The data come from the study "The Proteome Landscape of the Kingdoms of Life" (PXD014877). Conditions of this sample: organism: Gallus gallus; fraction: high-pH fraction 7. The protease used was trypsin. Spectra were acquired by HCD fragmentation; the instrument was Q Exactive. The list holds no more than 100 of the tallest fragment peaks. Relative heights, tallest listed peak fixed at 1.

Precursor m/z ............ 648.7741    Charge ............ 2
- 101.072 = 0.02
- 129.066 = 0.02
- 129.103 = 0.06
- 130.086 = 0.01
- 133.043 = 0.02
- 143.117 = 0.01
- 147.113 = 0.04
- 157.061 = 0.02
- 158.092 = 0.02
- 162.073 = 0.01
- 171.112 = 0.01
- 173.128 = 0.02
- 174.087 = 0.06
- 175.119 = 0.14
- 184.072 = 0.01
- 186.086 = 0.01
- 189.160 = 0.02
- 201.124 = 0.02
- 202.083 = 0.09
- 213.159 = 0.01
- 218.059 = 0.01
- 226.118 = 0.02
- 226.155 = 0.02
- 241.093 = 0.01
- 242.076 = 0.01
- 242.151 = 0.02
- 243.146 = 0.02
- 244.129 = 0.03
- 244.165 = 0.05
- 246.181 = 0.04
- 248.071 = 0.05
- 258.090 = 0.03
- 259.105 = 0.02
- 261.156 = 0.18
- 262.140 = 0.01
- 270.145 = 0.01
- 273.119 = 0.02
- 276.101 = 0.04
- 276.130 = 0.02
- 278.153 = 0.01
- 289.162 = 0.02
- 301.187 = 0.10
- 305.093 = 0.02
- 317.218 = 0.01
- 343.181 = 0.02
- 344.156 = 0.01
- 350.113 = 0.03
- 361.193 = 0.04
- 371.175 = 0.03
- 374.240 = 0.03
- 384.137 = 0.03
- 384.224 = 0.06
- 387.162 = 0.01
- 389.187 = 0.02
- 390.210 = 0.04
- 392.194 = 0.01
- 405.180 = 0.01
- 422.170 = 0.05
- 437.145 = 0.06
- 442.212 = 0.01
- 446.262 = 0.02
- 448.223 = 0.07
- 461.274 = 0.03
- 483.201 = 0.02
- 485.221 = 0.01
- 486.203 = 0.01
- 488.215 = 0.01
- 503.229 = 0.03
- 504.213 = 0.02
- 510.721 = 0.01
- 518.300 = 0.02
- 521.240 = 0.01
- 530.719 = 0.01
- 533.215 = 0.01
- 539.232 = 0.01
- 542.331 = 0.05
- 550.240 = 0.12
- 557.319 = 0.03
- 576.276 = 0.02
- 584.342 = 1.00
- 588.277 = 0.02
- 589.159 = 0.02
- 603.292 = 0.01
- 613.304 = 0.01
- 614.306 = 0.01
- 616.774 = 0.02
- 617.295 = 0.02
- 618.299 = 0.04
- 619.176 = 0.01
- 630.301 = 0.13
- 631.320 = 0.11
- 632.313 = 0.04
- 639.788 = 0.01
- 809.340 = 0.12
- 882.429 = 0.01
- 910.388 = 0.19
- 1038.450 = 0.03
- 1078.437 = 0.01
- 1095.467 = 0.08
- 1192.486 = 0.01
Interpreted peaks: 175.119 y1 +R, 289.162 y2 +N, 390.210 y3 +T, 550.240 y4 +C(cam), 809.340 y6 +C(cam)V, 910.388 y7 +T, 1038.450 y8 +Q, 1095.467 y9 +G, 202.083 b2 +NS, 259.105 b3 +G, 387.162 b4 +Q, 488.215 b5 +T, 158.092 y1-NH3, 533.215 y4-NH3, 510.721 y8-H2O²⁺, 1078.437 y9-NH3, 539.232 y9-H2O²⁺, 184.072 b2-H2O, 241.093 b3-H2O, 242.076 b3-NH3, 174.087 a2, 273.119 SGQ internal, 101.072 Q immonium, 133.043 C(cam) immonium
Assignment: NSGQTC(cam)VC(cam)TNR
Est. probability: 0.99
Modifications: carbamidomethylation on C6 and carbamidomethylation on C8
Precursor mass error: -0.8 ppm
Matched intensity: 25%
Cleavages seen: 8 of 10
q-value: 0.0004
Protein: Succinate-semialdehyde dehydrogenase (ALDH5A1, A0A1D5PFY7)
Location: 348-358
Organism: Gallus gallus